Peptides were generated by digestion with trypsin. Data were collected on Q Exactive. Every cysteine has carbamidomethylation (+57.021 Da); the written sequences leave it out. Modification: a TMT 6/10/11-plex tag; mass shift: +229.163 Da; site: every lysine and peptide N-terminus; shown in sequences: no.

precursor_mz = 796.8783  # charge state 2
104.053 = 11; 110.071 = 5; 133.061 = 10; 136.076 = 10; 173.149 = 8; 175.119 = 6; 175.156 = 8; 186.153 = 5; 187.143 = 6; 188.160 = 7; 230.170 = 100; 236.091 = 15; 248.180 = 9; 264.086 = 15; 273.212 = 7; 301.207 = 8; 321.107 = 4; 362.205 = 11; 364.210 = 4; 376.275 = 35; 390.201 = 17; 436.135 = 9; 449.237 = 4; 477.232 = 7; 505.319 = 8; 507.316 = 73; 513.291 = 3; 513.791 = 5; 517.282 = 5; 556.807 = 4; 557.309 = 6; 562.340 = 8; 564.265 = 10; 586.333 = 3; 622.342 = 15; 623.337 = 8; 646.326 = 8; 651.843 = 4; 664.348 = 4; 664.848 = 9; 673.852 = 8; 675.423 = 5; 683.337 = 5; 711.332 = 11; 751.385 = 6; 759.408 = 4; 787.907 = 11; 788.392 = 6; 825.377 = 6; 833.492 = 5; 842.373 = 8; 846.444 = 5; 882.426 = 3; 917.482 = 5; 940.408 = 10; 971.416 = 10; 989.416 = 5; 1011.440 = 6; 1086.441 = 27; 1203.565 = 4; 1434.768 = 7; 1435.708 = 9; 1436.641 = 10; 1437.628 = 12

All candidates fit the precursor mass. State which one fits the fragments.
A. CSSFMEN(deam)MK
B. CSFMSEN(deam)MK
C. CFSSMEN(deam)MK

The answer is A. For the b and y ions, the match counts are 13 for A, 10 for B and 11 for C.

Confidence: 99%
Peak labels:
104.053,immonium M
230.170,cleaved tag
362.205,a1
376.275,y1
390.201,b1
449.237,a2
477.232,b2
507.316,y2
564.265,b3
622.342,y3
683.337,a4
711.332,b4
751.385,y4
842.373,b5
882.426,y5
971.416,b6
1086.441,b7
1203.565,y8